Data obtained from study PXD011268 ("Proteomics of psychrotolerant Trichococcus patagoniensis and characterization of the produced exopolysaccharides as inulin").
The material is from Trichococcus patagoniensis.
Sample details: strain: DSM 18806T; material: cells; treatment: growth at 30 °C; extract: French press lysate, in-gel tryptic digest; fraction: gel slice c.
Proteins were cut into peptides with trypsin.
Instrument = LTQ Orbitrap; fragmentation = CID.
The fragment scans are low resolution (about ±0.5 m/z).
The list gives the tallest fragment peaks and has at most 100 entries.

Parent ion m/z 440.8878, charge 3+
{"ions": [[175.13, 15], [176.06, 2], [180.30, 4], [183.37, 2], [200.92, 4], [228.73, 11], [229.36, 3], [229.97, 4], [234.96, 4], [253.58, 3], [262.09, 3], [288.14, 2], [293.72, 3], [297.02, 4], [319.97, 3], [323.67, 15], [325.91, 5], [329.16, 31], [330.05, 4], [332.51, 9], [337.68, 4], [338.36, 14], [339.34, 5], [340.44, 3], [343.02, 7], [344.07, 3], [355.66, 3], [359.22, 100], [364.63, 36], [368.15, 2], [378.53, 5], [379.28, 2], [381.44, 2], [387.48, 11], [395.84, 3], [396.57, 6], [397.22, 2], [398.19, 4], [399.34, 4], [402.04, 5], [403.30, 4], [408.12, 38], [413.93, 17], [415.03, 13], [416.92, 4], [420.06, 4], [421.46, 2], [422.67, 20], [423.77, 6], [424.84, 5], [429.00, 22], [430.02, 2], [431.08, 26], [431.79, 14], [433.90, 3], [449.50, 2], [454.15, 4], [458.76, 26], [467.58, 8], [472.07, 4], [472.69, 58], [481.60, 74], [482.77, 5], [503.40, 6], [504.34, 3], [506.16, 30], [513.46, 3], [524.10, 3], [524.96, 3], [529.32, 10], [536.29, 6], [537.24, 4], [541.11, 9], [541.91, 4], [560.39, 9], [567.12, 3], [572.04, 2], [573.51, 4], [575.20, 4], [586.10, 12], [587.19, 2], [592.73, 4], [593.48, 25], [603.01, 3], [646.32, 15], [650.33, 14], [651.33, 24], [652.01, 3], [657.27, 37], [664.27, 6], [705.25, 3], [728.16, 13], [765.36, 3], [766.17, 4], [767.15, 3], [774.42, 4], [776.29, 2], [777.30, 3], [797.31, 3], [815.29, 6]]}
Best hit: RPGSMGAASFPSR, firm, 99%
Intensity explained: 52%; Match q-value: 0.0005; Organism: Trichococcus patagoniensis; Order not shown by the fragments: R1-S4
Interpreted peaks: 359.22 y3, 481.60 b10²⁺, 472.69 b10-H2O²⁺, 408.12 b9²⁺, 657.27 b7, 364.63 b8²⁺, 329.16 b7²⁺, 506.16 y4, 593.48 y5, 323.67 y6-H2O²⁺, 175.13 y1, 728.16 b8, 586.10 b6, 529.32 b5, 332.51 y6²⁺, 815.29 b9, 664.27 y6, 398.19 b4, 262.09 y2, 587.19 b6 M+1